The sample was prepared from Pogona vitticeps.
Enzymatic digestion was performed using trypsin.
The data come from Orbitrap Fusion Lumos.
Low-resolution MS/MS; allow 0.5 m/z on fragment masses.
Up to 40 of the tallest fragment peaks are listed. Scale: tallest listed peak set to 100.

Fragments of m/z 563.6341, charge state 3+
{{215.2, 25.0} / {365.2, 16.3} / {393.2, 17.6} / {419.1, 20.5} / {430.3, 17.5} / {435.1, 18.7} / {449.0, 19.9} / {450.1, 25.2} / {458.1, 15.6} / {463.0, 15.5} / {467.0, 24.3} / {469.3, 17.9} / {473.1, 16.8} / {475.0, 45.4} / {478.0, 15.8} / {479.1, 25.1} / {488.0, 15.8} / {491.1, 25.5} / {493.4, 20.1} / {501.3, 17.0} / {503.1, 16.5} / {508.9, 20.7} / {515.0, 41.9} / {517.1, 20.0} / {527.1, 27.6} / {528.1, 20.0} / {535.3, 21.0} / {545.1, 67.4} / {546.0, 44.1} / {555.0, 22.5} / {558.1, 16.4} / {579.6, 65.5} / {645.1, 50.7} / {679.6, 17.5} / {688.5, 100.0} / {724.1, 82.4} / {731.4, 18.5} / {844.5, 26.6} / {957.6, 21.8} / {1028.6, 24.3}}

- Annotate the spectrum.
  - y6, 731.4
- y7, 844.5
- y8, 957.6
- y9, 1028.6
- y9(2+), 515.0
- y10(2+), 579.6
- y11(2+), 645.1
- y12(2+), 688.5
- y13(2+), 724.1
- b10-18(2+), 535.3
- a2, 215.2

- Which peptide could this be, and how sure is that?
    ELASMEALLERLEGK - firm